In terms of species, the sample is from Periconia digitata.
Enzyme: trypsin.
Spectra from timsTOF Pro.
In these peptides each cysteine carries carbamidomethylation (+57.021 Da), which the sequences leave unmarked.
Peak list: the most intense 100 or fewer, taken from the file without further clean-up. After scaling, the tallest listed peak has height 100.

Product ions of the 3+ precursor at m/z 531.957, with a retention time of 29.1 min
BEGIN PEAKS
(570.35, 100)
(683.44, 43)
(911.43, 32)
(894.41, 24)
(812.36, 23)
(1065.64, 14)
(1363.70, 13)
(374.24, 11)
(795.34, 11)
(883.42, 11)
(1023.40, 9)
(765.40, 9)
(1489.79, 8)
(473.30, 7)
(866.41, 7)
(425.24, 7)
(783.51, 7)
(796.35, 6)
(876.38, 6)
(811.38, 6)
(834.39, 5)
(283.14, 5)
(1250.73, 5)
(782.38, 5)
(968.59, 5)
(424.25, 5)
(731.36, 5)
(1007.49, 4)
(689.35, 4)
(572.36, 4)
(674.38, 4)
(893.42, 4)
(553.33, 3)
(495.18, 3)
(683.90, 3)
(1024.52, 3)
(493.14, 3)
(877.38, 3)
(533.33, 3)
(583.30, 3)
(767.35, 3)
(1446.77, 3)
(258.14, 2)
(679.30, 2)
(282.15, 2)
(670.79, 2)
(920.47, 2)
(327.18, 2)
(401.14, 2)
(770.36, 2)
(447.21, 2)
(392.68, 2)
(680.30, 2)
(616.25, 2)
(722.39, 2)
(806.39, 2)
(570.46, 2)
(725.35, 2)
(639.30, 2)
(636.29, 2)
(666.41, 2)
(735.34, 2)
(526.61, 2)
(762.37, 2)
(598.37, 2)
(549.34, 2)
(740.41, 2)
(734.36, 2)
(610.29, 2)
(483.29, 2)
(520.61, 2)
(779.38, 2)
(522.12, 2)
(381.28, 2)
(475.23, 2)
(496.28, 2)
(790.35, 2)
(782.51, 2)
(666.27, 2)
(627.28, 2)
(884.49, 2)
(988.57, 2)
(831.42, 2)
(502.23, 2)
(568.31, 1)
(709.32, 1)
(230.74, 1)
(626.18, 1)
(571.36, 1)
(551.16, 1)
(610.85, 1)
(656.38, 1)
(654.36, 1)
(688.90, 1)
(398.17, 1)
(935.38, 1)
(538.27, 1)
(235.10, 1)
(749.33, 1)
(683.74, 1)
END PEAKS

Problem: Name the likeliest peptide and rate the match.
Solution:
* DNNGKPWVLPVVQK, very strong, 99%

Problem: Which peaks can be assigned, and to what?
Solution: y2-NH3 = 258.14, y3 = 374.24, b7-NH3²⁺ = 398.17, b4 = 401.14, internal PVVQ = 424.25, b8-H2O²⁺ = 447.21, y4 = 473.30, y5-NH3 = 553.33, y5 = 570.35, y5 M+1 = 571.36, y6-NH3 = 666.41, y12-NH3²⁺ = 674.38, y6 = 683.44, y7 = 782.51, b7-NH3 = 795.34, b7-NH3 M+1 = 796.35, b7 = 812.36, b8-H2O = 893.42, b8-NH3 = 894.41, b8 = 911.43, y8 = 968.59, b9-NH3 = 1007.49, b9 = 1024.52, y9 = 1065.64